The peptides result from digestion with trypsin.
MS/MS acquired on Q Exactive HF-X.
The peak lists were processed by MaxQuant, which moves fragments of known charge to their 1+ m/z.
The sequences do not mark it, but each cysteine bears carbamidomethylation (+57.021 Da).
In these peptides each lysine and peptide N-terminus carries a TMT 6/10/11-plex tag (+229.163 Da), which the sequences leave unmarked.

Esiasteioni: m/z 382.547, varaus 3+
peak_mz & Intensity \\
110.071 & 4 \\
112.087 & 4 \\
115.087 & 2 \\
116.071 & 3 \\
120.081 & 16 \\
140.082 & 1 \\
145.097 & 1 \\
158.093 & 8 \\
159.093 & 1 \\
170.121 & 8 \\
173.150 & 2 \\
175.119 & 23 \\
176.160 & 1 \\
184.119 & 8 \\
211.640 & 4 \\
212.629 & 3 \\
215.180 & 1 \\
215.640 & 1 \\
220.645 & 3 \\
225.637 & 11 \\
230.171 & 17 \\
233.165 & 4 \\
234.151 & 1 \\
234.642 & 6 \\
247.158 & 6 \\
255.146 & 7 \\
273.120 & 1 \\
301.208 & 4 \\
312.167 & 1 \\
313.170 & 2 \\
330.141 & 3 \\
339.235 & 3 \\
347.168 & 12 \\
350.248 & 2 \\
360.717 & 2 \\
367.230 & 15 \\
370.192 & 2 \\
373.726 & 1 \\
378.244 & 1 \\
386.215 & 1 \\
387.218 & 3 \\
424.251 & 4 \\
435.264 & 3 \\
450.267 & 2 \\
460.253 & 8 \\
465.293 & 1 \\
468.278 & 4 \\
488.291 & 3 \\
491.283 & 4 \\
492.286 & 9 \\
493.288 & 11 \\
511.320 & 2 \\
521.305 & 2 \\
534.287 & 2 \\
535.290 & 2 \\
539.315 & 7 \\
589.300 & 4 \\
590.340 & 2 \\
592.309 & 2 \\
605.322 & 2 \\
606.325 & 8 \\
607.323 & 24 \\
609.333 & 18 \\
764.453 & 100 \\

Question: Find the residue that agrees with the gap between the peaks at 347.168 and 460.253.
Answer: For a gap of 113.085, the match is leucine or isoleucine (L/I), with residue mass 113.084.

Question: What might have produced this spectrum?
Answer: HTAFIGDR - 0.99

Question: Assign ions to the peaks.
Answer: 175.12 is y1; 347.17 is y3; 460.25 is y4; 607.32 is y5; 367.23 is b1; 184.12 is b1^2; 468.28 is b2; 234.64 is b2^2; 539.32 is b3; 158.09 is y1-NH3; 273.12 is y2-NH3; 330.14 is y3-NH3; 450.27 is b2-H2O; 225.64 is b2-H2O^2; 521.31 is b3-H2O; 339.24 is a1; 511.32 is a3; 110.07 is imm H; 112.09 is imm R-NH3; 120.08 is imm F; 230.17 is tag ion